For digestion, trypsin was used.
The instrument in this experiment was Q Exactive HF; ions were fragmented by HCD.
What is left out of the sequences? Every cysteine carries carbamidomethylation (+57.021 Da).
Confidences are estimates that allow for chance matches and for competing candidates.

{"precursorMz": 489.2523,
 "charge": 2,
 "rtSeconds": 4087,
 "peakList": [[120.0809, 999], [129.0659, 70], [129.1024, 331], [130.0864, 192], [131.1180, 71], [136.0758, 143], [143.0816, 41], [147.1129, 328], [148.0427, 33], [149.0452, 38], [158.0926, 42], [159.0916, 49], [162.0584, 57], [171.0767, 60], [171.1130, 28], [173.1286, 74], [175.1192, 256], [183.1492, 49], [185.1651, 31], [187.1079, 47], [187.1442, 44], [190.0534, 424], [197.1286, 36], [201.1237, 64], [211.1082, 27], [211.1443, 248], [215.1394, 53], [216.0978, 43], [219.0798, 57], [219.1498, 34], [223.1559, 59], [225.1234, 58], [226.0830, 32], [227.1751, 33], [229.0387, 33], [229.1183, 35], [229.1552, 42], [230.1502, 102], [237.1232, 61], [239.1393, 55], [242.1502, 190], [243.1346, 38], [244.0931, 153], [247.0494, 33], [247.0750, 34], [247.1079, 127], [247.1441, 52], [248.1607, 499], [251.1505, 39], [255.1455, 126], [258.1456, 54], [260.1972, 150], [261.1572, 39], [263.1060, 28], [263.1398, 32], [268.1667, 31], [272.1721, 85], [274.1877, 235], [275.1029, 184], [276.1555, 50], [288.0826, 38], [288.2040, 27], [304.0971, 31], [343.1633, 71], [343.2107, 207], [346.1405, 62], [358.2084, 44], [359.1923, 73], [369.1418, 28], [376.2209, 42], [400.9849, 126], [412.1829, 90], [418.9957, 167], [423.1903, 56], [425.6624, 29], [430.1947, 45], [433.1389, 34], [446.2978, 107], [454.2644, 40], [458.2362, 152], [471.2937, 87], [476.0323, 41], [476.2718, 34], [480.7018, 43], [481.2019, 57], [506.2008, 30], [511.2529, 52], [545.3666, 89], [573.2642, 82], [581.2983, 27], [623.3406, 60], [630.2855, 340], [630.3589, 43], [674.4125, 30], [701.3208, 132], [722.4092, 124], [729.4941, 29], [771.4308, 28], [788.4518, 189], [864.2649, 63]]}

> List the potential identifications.
(+42.01)-M(+15.99)NEVSVIK
Reliability: 99%

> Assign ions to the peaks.
y1-H2O+ (129.10), y1-NH3+ (130.09), y1+ (147.11), a1+ (162.06), b1+ (190.05), y4-NH3++ (215.14), y2+ (260.20), b2+ (304.10), b3-CH4SO+ (369.14), b3+ (433.14), y4+ (446.30), y5+ (545.37), y6+ (674.41), y7-NH3+ (771.43), y7+ (788.45)

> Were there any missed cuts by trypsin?
Zero missed sites.

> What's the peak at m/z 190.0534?
The signal at m/z 190.0534 corresponds to b1+, namely the first residue (M), charge 1+.

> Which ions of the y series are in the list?
y1, y2, y4, y5, y6 and y7.

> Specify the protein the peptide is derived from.
RAC-beta serine/threonine-protein kinase (AKT2, P31751), residues 1 to 8.